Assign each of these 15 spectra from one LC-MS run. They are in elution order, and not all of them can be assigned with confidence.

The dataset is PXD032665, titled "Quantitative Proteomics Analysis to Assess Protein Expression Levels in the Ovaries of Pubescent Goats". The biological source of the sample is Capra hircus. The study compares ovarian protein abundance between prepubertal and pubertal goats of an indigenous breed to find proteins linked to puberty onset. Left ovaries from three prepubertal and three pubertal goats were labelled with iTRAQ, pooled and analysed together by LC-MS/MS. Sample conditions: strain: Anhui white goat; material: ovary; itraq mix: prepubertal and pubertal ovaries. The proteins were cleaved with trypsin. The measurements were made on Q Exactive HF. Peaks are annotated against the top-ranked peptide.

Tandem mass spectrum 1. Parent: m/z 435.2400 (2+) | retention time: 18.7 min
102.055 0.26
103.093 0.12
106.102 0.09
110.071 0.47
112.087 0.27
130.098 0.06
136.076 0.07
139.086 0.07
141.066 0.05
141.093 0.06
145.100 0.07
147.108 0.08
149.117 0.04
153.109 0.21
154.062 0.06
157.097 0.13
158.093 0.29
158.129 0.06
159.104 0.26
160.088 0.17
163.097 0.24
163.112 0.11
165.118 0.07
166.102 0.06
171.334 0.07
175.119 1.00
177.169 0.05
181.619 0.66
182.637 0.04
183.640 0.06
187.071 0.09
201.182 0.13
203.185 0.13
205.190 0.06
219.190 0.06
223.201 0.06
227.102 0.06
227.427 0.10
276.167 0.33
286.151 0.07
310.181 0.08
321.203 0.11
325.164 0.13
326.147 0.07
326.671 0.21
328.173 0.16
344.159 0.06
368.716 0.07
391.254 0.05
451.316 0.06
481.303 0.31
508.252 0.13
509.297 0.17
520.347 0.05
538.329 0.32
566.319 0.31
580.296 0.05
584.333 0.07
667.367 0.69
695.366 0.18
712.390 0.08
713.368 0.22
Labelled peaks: none made
Interpretation: not identified

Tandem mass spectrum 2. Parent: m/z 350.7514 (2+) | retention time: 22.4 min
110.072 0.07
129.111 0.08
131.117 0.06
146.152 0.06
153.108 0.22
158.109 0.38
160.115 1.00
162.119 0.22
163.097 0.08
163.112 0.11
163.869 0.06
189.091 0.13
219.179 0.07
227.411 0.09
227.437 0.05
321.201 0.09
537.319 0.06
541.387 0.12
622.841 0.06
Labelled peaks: none made
Interpretation: none found

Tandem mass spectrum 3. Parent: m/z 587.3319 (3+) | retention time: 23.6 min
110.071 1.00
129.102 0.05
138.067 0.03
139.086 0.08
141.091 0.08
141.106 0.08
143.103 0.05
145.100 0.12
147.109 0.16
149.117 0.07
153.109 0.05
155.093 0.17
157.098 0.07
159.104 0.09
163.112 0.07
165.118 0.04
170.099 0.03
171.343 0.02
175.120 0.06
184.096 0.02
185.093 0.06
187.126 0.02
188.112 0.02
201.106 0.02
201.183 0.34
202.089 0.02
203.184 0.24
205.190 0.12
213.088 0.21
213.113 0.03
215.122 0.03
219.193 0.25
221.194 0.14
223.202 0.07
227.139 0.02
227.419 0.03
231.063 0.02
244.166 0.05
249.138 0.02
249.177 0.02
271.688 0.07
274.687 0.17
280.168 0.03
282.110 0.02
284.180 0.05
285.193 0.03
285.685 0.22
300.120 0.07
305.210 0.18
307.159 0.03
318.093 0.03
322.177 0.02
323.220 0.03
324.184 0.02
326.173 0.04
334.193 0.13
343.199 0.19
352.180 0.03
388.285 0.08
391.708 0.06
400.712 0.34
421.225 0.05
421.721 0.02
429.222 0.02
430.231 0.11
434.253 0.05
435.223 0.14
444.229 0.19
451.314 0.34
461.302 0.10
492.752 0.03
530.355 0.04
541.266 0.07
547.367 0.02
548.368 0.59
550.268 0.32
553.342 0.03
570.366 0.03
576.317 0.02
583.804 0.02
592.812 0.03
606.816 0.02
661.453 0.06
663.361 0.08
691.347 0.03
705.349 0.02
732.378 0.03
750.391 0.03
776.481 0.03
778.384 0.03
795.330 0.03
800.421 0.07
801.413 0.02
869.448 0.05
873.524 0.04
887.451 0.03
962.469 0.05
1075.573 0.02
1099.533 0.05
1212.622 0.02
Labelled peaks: none made
Interpretation: no reliable match

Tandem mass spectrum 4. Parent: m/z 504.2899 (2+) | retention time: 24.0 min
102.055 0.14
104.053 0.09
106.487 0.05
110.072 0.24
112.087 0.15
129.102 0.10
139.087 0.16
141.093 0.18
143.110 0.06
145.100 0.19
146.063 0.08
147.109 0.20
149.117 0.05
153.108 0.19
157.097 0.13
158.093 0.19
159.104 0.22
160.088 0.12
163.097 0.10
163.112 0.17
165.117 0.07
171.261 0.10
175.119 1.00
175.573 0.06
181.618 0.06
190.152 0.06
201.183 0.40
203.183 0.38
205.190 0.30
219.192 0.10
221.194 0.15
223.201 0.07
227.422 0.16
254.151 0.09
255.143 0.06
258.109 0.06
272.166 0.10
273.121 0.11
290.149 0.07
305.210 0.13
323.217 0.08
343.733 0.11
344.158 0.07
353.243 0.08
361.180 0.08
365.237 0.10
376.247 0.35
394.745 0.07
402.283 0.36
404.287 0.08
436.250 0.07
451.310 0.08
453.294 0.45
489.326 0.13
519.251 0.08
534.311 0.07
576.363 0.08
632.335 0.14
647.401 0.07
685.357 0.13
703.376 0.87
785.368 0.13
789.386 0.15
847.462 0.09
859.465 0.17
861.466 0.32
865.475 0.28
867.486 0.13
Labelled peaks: {"175.119": "y1 +R", "290.149": "y2 +D", "361.180": "y3 +A", "519.251": "y5 +SA", "632.335": "y6 +L", "376.247": "b1 +(+304.21)-A", "489.326": "b2 +L", "576.363": "b3 +S", "647.401": "b4 +A", "158.093": "y1-NH3", "273.121": "y2-NH3", "344.158": "y3-NH3", "258.109": "int(AAD)", "112.087": "R-NH3 immonium", "305.210": "intact tag"}
Interpretation: (+304.21)-ALSAADR, likely, 80%

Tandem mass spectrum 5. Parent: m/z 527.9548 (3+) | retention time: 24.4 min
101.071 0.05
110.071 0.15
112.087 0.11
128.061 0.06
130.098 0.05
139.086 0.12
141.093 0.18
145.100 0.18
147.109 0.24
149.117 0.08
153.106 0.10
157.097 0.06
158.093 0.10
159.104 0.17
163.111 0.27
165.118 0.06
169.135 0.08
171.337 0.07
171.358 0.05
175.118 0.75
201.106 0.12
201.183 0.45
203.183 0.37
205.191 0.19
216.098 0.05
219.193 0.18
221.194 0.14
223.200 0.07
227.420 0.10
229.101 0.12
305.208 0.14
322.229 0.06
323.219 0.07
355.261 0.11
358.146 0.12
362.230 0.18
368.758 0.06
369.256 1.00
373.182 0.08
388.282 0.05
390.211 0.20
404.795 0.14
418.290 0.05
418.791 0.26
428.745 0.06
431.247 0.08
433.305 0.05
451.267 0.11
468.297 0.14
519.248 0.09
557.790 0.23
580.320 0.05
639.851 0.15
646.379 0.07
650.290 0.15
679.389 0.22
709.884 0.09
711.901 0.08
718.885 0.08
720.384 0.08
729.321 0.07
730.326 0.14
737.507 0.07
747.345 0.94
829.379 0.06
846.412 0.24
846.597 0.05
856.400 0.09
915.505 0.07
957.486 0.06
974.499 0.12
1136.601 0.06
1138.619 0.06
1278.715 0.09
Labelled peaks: none made
Interpretation: unidentified

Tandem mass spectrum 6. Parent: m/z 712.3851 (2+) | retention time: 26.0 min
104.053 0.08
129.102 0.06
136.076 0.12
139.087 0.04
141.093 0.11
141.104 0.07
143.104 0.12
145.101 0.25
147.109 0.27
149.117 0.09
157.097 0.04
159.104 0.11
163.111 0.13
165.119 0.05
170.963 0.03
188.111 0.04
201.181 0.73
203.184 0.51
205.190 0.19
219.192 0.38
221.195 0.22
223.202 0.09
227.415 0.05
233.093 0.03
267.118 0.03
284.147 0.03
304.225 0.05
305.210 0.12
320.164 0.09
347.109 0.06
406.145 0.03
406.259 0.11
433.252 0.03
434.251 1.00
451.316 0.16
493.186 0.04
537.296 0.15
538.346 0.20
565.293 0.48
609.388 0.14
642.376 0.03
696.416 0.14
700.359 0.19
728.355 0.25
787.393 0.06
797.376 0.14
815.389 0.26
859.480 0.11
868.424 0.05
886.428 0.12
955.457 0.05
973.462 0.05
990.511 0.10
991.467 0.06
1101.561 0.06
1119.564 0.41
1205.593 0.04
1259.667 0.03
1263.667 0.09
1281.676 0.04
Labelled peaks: {"451.316": "y1 +K(+304.21)", "538.346": "y2 +S", "609.388": "y3 +A", "696.416": "y4 +S", "859.480": "y5 +Y", "990.511": "y6 +M", "434.251": "b1 +(+304.21)-E", "565.293": "b2 +M", "728.355": "b3 +Y", "815.389": "b4 +S", "886.428": "b5 +A", "973.462": "b6 +S", "797.376": "b4-H2O", "868.424": "b5-H2O", "955.457": "b6-H2O", "406.259": "a1", "537.296": "a2", "700.359": "a3", "787.393": "a4", "104.053": "M immonium", "136.076": "Y immonium", "305.210": "intact tag"}
Interpretation: (+304.21)-EMYSASK(+304.21), probable, 90%

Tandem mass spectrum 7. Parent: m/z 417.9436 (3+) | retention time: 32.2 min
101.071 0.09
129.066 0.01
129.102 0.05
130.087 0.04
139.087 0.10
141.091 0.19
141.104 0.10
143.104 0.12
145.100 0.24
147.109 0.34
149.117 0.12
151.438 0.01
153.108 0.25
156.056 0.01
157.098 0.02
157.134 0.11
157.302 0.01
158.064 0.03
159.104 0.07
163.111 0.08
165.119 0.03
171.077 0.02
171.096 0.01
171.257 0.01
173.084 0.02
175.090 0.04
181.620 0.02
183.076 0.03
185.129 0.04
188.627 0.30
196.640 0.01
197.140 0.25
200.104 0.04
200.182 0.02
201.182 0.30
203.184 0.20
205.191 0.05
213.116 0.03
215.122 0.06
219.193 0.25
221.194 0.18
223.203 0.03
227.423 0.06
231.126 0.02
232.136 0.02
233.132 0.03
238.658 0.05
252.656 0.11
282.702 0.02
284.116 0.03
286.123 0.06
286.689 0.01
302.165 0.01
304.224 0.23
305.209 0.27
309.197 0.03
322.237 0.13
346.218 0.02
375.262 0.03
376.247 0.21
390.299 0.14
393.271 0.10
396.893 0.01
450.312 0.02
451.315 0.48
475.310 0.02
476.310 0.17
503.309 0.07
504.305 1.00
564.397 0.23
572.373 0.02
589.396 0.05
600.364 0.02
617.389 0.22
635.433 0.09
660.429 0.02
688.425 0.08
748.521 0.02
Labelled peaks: {"451.315": "y1 +K(+304.21)", "564.397": "y2 +L", "282.702": "y2++", "635.433": "y3 +A", "748.521": "y4 +L", "376.247": "b1 +(+304.21)-A", "504.305": "b3 +AG", "617.389": "b4 +L", "688.425": "b5 +A", "476.310": "a3", "589.396": "a4", "660.429": "a5", "305.209": "intact tag"}
Interpretation: (+304.21)-AAGLALK(+304.21), unlikely, 20%; (+304.21)-AAGALLK(+304.21), unlikely, 10%

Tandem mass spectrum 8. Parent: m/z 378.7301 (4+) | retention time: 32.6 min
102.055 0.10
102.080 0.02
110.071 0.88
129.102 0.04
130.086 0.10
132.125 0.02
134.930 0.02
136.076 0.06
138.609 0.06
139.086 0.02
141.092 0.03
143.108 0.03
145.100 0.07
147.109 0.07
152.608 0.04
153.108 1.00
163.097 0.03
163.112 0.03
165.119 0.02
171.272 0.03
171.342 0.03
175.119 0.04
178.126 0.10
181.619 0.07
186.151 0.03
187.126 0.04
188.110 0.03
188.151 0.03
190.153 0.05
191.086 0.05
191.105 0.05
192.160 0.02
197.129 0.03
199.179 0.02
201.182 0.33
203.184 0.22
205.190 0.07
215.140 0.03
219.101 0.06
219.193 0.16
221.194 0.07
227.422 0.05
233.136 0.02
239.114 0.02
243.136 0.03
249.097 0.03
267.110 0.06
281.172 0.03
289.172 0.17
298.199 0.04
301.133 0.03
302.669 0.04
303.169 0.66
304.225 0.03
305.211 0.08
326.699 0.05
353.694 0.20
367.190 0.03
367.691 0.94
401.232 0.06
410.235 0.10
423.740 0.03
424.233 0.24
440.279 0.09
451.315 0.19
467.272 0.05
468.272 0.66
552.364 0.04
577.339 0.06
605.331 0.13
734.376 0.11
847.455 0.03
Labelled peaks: {"451.315": "y1 +K(+304.21)", "552.364": "y2 +T", "468.272": "b1 +(+304.21)-Y", "605.331": "b2 +H", "303.169": "b2++", "734.376": "b3 +E", "367.691": "b3++", "847.455": "b4 +L", "424.233": "b4++", "440.279": "a1", "577.339": "a2", "239.114": "int(HE-CO)", "249.097": "int(HE-H2O)", "267.110": "int(HE)", "102.055": "E immonium", "110.071": "H immonium", "136.076": "Y immonium", "305.211": "intact tag"}
Interpretation: (+304.21)-YHELITK(+304.21), probable, 85%

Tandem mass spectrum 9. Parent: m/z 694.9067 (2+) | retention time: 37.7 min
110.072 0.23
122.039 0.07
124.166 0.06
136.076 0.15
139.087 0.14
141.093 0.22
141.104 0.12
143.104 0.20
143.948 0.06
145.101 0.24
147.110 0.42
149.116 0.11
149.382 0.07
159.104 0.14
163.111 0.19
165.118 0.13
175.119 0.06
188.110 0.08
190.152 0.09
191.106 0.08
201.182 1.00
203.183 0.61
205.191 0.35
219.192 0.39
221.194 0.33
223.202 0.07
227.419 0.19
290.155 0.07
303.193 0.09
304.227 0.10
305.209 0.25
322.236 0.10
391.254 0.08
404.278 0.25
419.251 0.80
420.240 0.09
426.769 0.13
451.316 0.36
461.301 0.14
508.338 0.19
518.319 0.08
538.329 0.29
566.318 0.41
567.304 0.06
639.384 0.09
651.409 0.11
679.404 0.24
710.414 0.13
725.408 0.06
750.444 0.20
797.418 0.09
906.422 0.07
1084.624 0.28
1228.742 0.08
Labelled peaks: {"451.316": "y1 +K(+304.21)", "508.338": "y2 +G", "639.384": "y3 +M", "710.414": "y4 +A", "419.251": "b1 +(+304.21)-N", "566.318": "b2 +F", "679.404": "b3 +I", "750.444": "b4 +A", "391.254": "a1", "538.329": "a2", "651.409": "a3", "305.209": "intact tag"}
Interpretation: (+304.21)-NFIAMGK(+304.21), probable, 90%

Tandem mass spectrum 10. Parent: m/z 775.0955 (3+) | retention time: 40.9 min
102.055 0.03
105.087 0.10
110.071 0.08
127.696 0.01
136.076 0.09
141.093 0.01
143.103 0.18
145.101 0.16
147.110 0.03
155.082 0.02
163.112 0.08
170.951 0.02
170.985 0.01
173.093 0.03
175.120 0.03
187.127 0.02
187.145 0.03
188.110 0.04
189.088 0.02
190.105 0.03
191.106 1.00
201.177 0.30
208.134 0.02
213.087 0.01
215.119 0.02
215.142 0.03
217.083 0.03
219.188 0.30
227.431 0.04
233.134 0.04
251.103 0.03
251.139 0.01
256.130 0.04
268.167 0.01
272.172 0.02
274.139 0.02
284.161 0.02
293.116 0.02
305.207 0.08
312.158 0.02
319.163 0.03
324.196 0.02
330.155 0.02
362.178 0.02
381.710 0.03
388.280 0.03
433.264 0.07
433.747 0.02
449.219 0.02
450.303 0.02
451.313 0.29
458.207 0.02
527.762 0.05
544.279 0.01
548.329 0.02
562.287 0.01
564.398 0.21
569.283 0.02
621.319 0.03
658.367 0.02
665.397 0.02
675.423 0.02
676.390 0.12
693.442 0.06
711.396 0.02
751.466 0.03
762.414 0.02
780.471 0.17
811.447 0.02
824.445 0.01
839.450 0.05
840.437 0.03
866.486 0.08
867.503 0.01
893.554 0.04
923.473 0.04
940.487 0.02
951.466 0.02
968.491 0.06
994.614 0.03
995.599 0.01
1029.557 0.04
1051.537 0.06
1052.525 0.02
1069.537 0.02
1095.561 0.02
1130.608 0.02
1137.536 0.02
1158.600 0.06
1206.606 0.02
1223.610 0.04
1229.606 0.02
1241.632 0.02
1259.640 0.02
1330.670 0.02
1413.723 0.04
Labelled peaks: none made
Interpretation: unassigned

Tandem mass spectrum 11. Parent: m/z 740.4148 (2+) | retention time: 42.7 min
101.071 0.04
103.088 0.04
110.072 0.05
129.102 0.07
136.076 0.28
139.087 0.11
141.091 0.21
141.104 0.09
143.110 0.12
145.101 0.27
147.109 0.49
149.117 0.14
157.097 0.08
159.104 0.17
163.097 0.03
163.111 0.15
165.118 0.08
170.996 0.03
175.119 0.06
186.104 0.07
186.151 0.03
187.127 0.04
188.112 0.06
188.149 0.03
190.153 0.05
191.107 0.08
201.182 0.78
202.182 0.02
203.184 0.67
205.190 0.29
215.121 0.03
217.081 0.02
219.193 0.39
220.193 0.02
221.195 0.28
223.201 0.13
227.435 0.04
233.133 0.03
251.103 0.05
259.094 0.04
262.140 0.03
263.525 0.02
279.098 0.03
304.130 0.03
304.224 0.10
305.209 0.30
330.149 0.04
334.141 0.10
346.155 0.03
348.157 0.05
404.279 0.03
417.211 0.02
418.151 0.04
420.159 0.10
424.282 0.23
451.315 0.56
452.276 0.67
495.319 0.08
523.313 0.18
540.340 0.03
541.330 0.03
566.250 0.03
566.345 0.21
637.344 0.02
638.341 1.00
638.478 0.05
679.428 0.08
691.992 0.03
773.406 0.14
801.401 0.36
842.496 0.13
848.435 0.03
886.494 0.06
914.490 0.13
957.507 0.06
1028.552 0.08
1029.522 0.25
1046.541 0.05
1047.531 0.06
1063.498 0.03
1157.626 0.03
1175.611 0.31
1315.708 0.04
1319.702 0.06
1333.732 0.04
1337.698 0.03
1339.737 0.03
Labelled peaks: none made
Interpretation: unassigned

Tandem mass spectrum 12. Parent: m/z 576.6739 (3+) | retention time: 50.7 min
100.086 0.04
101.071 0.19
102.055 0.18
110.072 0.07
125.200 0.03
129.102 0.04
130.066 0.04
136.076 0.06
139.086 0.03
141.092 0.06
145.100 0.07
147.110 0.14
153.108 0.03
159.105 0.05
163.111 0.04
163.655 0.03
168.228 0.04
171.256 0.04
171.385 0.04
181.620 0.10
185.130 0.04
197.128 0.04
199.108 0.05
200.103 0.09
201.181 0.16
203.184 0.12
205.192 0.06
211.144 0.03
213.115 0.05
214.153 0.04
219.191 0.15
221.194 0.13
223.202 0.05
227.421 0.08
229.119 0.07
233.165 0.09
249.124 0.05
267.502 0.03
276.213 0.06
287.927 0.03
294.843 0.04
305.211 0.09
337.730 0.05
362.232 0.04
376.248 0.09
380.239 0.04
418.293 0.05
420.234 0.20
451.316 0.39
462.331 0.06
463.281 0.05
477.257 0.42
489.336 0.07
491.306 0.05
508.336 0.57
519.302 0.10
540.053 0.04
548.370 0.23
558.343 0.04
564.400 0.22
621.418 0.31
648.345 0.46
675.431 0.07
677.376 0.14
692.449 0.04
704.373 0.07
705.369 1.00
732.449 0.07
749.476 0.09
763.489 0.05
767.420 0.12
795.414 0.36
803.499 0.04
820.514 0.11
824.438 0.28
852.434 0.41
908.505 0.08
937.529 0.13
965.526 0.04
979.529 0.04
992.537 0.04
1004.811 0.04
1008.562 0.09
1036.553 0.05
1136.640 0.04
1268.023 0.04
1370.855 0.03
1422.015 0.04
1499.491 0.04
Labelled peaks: {"451.316": "y1 +K(+304.21)", "564.400": "y2 +L", "692.449": "y3 +Q", "749.476": "y4 +G", "820.514": "y5 +A", "908.505": "b4", "979.529": "b5 +A", "1036.553": "b6 +G", "675.431": "y3-NH3", "732.449": "y4-NH3", "803.499": "y5-NH3", "1136.640": "y7-NH3", "1008.562": "a6", "101.071": "Q immonium", "305.211": "intact tag"}
Interpretation: (+304.21)-NRWFAGQLK(+304.21), likely, 70%

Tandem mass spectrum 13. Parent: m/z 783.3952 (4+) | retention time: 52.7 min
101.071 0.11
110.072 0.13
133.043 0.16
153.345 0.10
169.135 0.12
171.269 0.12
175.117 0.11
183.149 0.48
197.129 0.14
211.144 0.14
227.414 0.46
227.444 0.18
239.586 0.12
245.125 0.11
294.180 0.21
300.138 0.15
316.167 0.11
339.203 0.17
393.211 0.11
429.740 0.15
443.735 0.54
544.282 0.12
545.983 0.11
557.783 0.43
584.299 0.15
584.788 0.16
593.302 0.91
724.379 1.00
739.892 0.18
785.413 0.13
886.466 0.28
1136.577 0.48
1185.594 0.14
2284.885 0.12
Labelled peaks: {"175.117": "y1 +R", "724.379": "y6", "1136.577": "y10", "785.413": "b5", "393.211": "b5++", "886.466": "b6 +T", "443.735": "b6++", "557.783": "b8++ +PM", "1185.594": "b9 +A", "593.302": "b9++", "245.125": "y2-NH3", "584.299": "b9-H2O++", "584.788": "b9-NH3++", "739.892": "b12-H2O++", "169.135": "int(PV-CO)", "183.149": "int(PI-CO)", "197.129": "int(PV)", "211.144": "int(PI)", "300.138": "int(PMA)", "316.167": "int(PFA)", "339.203": "int(PLQ)", "101.071": "Q immonium", "110.072": "H immonium", "133.043": "C(cam) immonium"}
Interpretation: (+304.21)-QAGSHTPMAPITC(+57.02)PLQPVTDPFAFSR, probable, 90%

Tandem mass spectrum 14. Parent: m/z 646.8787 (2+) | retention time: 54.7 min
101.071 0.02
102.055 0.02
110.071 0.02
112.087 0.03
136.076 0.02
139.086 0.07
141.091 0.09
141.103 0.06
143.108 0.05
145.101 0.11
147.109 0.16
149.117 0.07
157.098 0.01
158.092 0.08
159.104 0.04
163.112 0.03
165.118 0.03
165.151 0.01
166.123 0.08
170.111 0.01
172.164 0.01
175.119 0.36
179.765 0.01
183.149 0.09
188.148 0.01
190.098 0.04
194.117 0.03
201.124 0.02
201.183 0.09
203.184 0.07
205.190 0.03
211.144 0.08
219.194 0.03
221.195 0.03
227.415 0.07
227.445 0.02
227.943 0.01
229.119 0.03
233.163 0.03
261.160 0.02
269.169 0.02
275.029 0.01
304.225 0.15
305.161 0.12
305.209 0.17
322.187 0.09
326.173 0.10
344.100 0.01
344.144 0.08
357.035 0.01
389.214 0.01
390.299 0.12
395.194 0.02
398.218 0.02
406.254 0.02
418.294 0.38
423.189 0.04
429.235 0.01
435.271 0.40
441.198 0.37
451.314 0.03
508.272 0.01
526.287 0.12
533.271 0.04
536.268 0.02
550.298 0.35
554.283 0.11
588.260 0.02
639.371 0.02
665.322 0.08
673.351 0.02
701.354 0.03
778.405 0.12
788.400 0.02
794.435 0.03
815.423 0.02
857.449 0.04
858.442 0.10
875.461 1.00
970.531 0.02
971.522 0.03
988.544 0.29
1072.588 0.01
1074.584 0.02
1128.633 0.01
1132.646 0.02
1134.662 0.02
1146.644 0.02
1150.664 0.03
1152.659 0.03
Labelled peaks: none made
Interpretation: no peptide assigned

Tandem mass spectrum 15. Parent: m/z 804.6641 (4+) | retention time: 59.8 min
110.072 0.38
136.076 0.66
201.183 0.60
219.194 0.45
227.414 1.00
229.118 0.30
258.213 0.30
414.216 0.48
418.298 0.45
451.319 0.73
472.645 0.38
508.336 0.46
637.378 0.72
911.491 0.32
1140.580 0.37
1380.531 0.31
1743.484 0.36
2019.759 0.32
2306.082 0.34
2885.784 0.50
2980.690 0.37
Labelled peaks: none made
Interpretation: none found